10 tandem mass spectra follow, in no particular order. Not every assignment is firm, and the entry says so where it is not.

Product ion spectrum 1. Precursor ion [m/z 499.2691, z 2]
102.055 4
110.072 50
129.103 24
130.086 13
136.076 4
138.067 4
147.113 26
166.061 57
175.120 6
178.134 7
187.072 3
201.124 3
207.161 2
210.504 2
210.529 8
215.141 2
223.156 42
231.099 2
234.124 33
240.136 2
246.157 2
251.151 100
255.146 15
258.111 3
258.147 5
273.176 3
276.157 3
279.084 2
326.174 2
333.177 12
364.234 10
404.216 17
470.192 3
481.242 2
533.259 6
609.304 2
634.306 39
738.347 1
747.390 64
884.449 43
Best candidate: IHITEAGEK
Conf.: 99%
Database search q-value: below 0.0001
Matched peaks:
102.055 4 immonium E
110.072 50 immonium H
129.103 24 y1-H2O
130.086 13 y1-NH3
136.076 4 none
138.067 4 none
147.113 26 y1
166.061 57 none
175.120 6 none
178.134 7 none
187.072 3 int(GE)
201.124 3 none
207.161 2 none
210.504 2 none
210.529 8 none
215.141 2 int(IT)
223.156 42 a2
231.099 2 int(TE)
234.124 33 none
240.136 2 none
246.157 2 none
251.151 100 b2
255.146 15 none
258.111 3 int(EAG)
258.147 5 y2-H2O
273.176 3 none
276.157 3 y2
279.084 2 none
326.174 2 none
333.177 12 y3
364.234 10 b3
404.216 17 y4
470.192 3 none
481.242 2 int(HITE)
533.259 6 y5
609.304 2 none
634.306 39 y6
738.347 1 none
747.390 64 y7
884.449 43 y8

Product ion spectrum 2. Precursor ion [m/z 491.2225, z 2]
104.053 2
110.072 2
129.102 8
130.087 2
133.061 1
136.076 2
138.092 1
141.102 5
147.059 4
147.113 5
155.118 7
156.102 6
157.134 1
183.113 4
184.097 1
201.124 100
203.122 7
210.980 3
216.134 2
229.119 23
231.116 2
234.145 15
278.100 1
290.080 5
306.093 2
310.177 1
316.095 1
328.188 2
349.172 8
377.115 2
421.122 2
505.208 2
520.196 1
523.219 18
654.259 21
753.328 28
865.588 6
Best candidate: DIVMC[+71.0371]DSK
Conf.: 90%
Matched peaks:
104.053 2 immonium M
110.072 2 none
129.102 8 y1-H2O
130.087 2 y1-NH3
133.061 1 none
136.076 2 none
138.092 1 none
141.102 5 none
147.059 4 none
147.113 5 y1
155.118 7 none
156.102 6 none
157.134 1 none
183.113 4 none
184.097 1 none
201.124 100 a2
203.122 7 int(VM-CO)
210.980 3 none
216.134 2 y2-H2O
229.119 23 b2
231.116 2 int(VM)
234.145 15 y2
278.100 1 int(MC[+71.0371]-CO)
290.080 5 int(C[+71.0371]D)
306.093 2 int(MC[+71.0371])
310.177 1 b3-H2O
316.095 1 none
328.188 2 b3
349.172 8 y3
377.115 2 int(C[+71.0371]DS)
421.122 2 int(MC[+71.0371]D)
505.208 2 y4-H2O
520.196 1 none
523.219 18 y4
654.259 21 y5
753.328 28 y6
865.588 6 none

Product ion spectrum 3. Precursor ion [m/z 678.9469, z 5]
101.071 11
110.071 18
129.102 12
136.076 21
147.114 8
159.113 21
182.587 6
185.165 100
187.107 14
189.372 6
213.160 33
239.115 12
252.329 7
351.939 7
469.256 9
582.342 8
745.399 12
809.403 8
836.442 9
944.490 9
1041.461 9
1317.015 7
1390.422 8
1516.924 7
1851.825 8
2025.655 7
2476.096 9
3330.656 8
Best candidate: LVSSEADNHESVIEQSLRPQNLAQYIGQHK
Conf.: 60%
Alternatives: another sequence or form 40%
Matched peaks:
101.071 11 immonium Q
110.071 18 immonium H
129.102 12 y1-H2O
136.076 21 immonium Y
147.114 8 y1
159.113 21 int(VS-CO)
182.587 6 none
185.165 100 a2
187.107 14 int(VS)
189.372 6 none
213.160 33 b2
239.115 12 none
252.329 7 none
351.939 7 none
469.256 9 y4
582.342 8 y5
745.399 12 y6
809.403 8 none
836.442 9 none
944.490 9 y8
1041.461 9 none
1317.015 7 none
1390.422 8 none
1516.924 7 none
1851.825 8 none
2025.655 7 none
2476.096 9 none
3330.656 8 none

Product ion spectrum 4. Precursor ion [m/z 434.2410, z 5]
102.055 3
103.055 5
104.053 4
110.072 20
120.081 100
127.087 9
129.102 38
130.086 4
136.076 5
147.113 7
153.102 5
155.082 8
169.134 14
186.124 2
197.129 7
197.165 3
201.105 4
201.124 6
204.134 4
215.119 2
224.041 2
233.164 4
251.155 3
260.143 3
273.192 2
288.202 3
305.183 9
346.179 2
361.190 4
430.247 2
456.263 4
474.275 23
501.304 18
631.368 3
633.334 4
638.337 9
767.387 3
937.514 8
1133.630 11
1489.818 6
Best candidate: KTMLFGPMKPVGLEHPVTGK
Conf.: 98%
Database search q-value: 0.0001
Matched peaks:
102.055 3 immonium E
103.055 5 none
104.053 4 immonium M
110.072 20 immonium H
120.081 100 immonium F
127.087 9 int(GP-CO)
129.102 38 y1-H2O
130.086 4 y1-NH3
136.076 5 none
147.113 7 y1
153.102 5 none
155.082 8 int(GP)
169.134 14 int(PV-CO)
186.124 2 y2-H2O
197.129 7 int(PV)
197.165 3 none
201.105 4 none
201.124 6 int(VT)
204.134 4 y2
215.119 2 none
224.041 2 none
233.164 4 none
251.155 3 y5(2+)
260.143 3 int(MK)
273.192 2 none
288.202 3 none
305.183 9 y3
346.179 2 int(TML)
361.190 4 b3
430.247 2 none
456.263 4 b4-H2O
474.275 23 b4
501.304 18 y5
631.368 3 y12(2+)
633.334 4 int(PVGLEH)
638.337 9 none
767.387 3 none
937.514 8 y9
1133.630 11 y11
1489.818 6 y14

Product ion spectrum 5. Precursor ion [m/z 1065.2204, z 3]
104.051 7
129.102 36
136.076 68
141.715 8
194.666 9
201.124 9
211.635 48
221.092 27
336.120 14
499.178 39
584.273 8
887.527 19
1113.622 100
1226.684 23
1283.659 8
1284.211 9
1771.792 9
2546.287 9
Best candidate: YGYDIQC[+71.0371]EIVGEDGIIKLPEPSSISLRK
Conf.: 60%
Alternatives: another sequence or form 40%
Matched peaks:
104.051 7 none
129.102 36 y1-H2O
136.076 68 immonium Y
141.715 8 none
194.666 9 none
201.124 9 int(SI)
211.635 48 none
221.092 27 b2
336.120 14 int(GYD)
499.178 39 b4
584.273 8 none
887.527 19 y8
1113.622 100 y10
1226.684 23 none
1283.659 8 none
1284.211 9 none
1771.792 9 none
2546.287 9 none

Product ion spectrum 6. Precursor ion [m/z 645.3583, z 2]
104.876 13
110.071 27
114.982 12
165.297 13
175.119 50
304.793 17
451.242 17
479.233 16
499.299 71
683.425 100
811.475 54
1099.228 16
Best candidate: VGANHQALPINR
Conf.: 90%
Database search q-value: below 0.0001
Matched peaks:
104.876 13 none
110.071 27 immonium H
114.982 12 none
165.297 13 none
175.119 50 y1
304.793 17 none
451.242 17 a5
479.233 16 b5
499.299 71 y4
683.425 100 y6
811.475 54 y7
1099.228 16 none

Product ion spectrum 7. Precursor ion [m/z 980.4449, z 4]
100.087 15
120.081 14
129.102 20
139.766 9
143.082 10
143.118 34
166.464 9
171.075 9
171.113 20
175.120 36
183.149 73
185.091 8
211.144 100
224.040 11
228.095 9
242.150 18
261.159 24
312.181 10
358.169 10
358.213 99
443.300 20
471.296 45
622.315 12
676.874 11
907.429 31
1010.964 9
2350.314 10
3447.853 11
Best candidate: GLSTADVSPNGIM(+15.99)SPFDESM(+15.99)TSLNLYHDGIDFYHR
Conf.: 60%
Alternatives: another sequence or form 40%
Matched peaks:
100.087 15 none
120.081 14 immonium F
129.102 20 none
139.766 9 none
143.082 10 none
143.118 34 a2
166.464 9 none
171.075 9 none
171.113 20 b2
175.120 36 y1
183.149 73 none
185.091 8 none
211.144 100 none
224.040 11 none
228.095 9 none
242.150 18 none
261.159 24 none
312.181 10 y2
358.169 10 none
358.213 99 none
443.300 20 none
471.296 45 none
622.315 12 y4
676.874 11 none
907.429 31 y7
1010.964 9 none
2350.314 10 none
3447.853 11 none

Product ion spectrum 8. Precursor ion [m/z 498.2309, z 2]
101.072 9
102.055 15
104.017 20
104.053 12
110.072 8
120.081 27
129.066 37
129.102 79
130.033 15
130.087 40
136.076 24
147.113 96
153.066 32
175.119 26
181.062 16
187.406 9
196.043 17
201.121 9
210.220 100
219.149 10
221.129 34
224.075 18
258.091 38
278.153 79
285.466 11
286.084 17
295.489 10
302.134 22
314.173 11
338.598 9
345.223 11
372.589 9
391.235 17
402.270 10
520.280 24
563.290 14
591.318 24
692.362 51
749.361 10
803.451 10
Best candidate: EC[+71.0371]TAELMK
Conf.: 90%
Matched peaks:
101.072 9 none
102.055 15 a1
104.017 20 none
104.053 12 immonium M
110.072 8 none
120.081 27 none
129.066 37 none
129.102 79 y1-H2O
130.033 15 none
130.087 40 y1-NH3
136.076 24 none
147.113 96 y1
153.066 32 none
175.119 26 none
181.062 16 none
187.406 9 none
196.043 17 none
201.121 9 none
210.220 100 none
219.149 10 none
221.129 34 none
224.075 18 none
258.091 38 none
278.153 79 y2
285.466 11 none
286.084 17 b2-H2O
295.489 10 none
302.134 22 int(TAE)
314.173 11 int(AEL)
338.598 9 none
345.223 11 none
372.589 9 none
391.235 17 y3
402.270 10 none
520.280 24 y4
563.290 14 none
591.318 24 y5
692.362 51 y6
749.361 10 none
803.451 10 none

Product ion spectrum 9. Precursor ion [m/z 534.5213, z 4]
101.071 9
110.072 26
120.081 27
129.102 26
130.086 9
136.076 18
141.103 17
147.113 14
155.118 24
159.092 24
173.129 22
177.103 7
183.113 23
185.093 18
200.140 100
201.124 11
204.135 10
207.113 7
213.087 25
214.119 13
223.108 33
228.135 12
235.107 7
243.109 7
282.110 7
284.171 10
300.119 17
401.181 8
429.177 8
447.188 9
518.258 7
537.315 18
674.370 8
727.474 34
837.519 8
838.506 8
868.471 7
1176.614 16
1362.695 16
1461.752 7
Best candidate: NIPDSFVWSADHTKPGVHK
Conf.: 90%
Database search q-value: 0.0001
Matched peaks:
101.071 9 none
110.072 26 immonium H
120.081 27 immonium F
129.102 26 y1-H2O
130.086 9 y1-NH3
136.076 18 none
141.103 17 none
147.113 14 y1
155.118 24 none
159.092 24 immonium W
173.129 22 none
177.103 7 none
183.113 23 none
185.093 18 int(PD-CO)
200.140 100 a2
201.124 11 none
204.135 10 none
207.113 7 int(SF-CO)
213.087 25 int(PD)
214.119 13 none
223.108 33 none
228.135 12 b2
235.107 7 int(SF)
243.109 7 none
282.110 7 int(PDS-H2O)
284.171 10 y2
300.119 17 int(PDS)
401.181 8 none
429.177 8 none
447.188 9 int(PDSF)
518.258 7 none
537.315 18 y5
674.370 8 none
727.474 34 none
837.519 8 none
838.506 8 none
868.471 7 none
1176.614 16 y11
1362.695 16 y12
1461.752 7 y13

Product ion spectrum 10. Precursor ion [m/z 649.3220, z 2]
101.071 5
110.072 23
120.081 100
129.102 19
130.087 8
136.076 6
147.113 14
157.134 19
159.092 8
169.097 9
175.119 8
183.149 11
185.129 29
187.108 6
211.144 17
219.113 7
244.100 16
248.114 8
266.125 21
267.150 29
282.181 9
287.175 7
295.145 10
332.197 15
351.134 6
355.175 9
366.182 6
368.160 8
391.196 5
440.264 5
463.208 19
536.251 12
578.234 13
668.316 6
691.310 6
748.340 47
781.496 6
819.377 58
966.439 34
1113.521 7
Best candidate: LAFFAGIDNC[+71.0371]R
Conf.: 90%
Matched peaks:
101.071 5 none
110.072 23 none
120.081 100 immonium F
129.102 19 none
130.087 8 none
136.076 6 none
147.113 14 none
157.134 19 a2
159.092 8 none
169.097 9 none
175.119 8 y1
183.149 11 none
185.129 29 b2
187.108 6 none
211.144 17 none
219.113 7 int(AF)
244.100 16 none
248.114 8 none
266.125 21 none
267.150 29 int(FF-CO)
282.181 9 none
287.175 7 none
295.145 10 int(FF)
332.197 15 b3
351.134 6 none
355.175 9 none
366.182 6 int(AFF)
368.160 8 none
391.196 5 none
440.264 5 none
463.208 19 y3
536.251 12 none
578.234 13 y4
668.316 6 none
691.310 6 none
748.340 47 y6
781.496 6 none
819.377 58 y7
966.439 34 y8
1113.521 7 y9

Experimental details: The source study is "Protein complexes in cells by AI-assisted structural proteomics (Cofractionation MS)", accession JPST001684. Sample species: Bacillus subtilis subsp. subtilis str. 168. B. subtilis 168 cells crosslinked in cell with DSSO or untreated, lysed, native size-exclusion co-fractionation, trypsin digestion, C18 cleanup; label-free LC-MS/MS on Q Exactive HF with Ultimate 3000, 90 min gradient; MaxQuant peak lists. Proteins were digested with trypsin.